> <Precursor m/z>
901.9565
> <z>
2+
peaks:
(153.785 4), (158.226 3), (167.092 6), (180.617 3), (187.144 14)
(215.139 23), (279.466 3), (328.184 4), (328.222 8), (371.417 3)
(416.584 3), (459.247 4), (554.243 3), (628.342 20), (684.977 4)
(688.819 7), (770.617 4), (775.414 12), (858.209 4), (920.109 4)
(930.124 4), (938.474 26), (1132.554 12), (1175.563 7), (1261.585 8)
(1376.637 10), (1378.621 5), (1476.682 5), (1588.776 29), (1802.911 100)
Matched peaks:
628.342 → y(5)
775.414 → y(6) +F
938.474 → y(7) +Y
1132.554 → y(8) +H(+57.02)
1261.585 → y(9) +E
1376.637 → y(10) +D
688.819 → y(10)²⁺
1588.776 → y(12) +IV
215.139 → b(2) +TI
328.222 → b(3) +I
1175.563 → b(9)
187.144 → a(2)
1802.911 → p
328.184 → int(IVD)
Leading candidate: TIIVDEH(+57.02)YFPEINR (prob. 0.70); or other (prob. 0.30)

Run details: organism=Flavobacterium johnsoniae. Sample details: strain: CJ1827 (streptomycin-resistant derivative of ATCC 17061); material: cell lysate; medium: Casitone Yeast Extract (CYE); extract: anti-GFP co-immunoprecipitation after DSSO cross-linking. Digestion protease: trypsin. MS/MS acquired on Q Exactive Plus. The software merged each recognised isotope cluster into one peak at charge 1.